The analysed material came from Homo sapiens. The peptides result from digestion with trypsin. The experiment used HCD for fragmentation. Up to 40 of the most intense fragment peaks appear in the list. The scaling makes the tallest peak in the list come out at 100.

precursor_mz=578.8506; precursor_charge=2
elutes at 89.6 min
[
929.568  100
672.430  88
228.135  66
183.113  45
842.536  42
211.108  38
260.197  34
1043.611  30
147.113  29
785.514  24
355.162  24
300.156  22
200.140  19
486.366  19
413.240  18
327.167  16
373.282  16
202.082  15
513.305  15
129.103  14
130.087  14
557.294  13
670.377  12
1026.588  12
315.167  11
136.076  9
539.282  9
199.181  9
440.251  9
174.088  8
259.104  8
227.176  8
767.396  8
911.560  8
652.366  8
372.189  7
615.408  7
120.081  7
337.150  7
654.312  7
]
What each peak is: 147.113: y1 +K, 260.197: y2 +L, 373.282: y3 +I, 486.366: y4 +L, 615.408: y5 +Q(+0.98), 672.430: y6 +G, 785.514: y7 +L, 842.536: y8 +G, 929.568: y9 +S, 1043.611: y10 +N, 228.135: b2 +LN, 315.167: b3 +S, 372.189: b4 +G, 129.103: y1-H2O, 130.087: y1-NH3, 911.560: y9-H2O, 1026.588: y10-NH3, 513.305: y10-H2O++, 211.108: b2-NH3, 355.162: b4-NH3, 654.312: b7-NH3, 767.396: b8-NH3, 200.140: a2, 174.088: NS-CO internal, 199.181: LI-CO internal, 202.082: NS internal, 227.176: LI internal, 259.104: NSG internal, 300.156: LGQ(+0.98) internal, 413.240: LGQ(+0.98)L internal
Best candidate: LNSGLGQ(+0.98)LILK, confident
Monoisotopic mass: 1155.6863 Da
Mass error: +0.3 ppm
Explained intensity: 84%
Source protein: Actin-binding LIM protein 1 (ABLIM1, O14639)
Measured neutral mass: 1155.687 Da